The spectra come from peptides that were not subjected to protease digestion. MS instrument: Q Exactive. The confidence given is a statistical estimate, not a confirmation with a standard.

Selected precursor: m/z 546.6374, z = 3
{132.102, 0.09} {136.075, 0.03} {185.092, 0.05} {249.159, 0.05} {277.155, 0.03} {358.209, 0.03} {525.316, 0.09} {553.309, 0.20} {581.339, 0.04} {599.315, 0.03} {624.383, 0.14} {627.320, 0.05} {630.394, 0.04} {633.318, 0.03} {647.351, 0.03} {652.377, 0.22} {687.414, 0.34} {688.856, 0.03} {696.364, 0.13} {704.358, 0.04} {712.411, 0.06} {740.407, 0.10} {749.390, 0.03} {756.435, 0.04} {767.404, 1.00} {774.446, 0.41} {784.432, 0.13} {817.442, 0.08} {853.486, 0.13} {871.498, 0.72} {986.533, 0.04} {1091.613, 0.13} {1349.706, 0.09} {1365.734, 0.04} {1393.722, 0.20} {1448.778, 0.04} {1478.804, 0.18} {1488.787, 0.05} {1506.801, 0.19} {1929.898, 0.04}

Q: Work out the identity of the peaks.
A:
| m/z | ion |
|---|---|
| 132.10 | y1+ |
| 185.09 | int. PS |
| 277.16 | b5++ |
| 525.32 | a5+ |
| 553.31 | b5+ |
| 581.34 | int. PREVV |
| 624.38 | a6+ |
| 630.39 | y6+ |
| 652.38 | b6+ |
| 687.41 | y7+ |
| 696.36 | int. PREVVD |
| 749.39 | b7-H2O+ |
| 756.44 | y8-H2O+ |
| 767.40 | b7+ |
| 774.45 | y8+ |
| 853.49 | y9-H2O+ |
| 871.50 | y9+ |
| 986.53 | y10+ |
| 1393.72 | b14+ |
| 1478.80 | a15+ |
| 1488.79 | b15-H2O+ |
| 1506.80 | b15+ |

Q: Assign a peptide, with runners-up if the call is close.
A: APREVVDPSGGRATLL
Probability correct: 0.99
Other contenders: -

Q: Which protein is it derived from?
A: WAS protein family homolog 2 (WASH2P, Q6VEQ5), residues 351 to 366; it is shared, with other genes numbering 1.

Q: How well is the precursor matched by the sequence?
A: Theory gives m/z 546.6372; the error is then +0.4 ppm.